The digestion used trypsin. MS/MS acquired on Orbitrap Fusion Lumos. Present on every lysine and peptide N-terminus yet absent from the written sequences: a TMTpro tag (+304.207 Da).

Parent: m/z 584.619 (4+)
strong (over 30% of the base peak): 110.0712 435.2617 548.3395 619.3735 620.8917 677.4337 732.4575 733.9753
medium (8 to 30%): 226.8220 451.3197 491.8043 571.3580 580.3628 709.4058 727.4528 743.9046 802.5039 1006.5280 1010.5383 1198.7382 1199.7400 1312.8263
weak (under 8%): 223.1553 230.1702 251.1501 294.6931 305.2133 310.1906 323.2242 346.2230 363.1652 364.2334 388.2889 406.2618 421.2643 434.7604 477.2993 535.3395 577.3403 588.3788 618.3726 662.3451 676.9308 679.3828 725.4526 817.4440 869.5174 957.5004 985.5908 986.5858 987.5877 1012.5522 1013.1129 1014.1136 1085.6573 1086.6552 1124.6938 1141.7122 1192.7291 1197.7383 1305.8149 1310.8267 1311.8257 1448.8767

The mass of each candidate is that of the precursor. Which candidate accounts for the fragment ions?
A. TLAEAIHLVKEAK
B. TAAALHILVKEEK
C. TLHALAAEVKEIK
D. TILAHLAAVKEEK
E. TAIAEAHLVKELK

TAAALHILVKEEK, candidate B.

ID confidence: 0.99
Assignments: imm(H) (110.0712) | int(LH-CO) (223.1553) | int(LH) (251.1501) | whole tag (305.2133) | int(LHI) (364.2334) | b1 (406.2618) | b6++ (435.2617) | y1 (451.3197) | b2 (477.2993) | b7++ (491.8043) | y8+++ (535.3395) | b3 (548.3395) | y4++ (571.3580) | y2 (580.3628) | b4 (619.3735) | y5++ (620.8917) | y6++ (677.4337) | y3 (709.4058) | b5 (732.4575) | y7++ (733.9753) | y8++ (802.5039) | b6 (869.5174) | y4 (1141.7122)